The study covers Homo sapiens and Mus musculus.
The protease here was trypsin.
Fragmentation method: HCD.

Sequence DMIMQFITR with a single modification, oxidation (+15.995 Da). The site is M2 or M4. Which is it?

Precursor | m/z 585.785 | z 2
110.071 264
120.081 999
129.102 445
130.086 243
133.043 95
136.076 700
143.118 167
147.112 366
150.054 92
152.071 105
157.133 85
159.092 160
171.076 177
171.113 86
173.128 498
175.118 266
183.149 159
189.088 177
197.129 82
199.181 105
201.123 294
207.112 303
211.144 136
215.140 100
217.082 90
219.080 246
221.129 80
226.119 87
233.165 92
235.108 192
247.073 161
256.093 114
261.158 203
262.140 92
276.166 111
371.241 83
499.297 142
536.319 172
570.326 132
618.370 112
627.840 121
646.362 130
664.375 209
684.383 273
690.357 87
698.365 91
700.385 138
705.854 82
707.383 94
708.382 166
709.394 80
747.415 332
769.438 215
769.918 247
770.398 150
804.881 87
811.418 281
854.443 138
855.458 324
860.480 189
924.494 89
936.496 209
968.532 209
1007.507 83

The modification is on M4: DMIM(ox)QFITR. On the basis of b2 at 247.073 and y7 at 924.494, the site that fits is M4, not M2.

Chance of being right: 99%
Identified fragments:
imm. F 120.081
y1 175.118
a2 219.080
b2 247.073
y2 276.166
y3-H2O 371.241
y4 536.319
y5-H2O 646.362
y5 664.375
y6-CH4SO 747.415
y7 924.494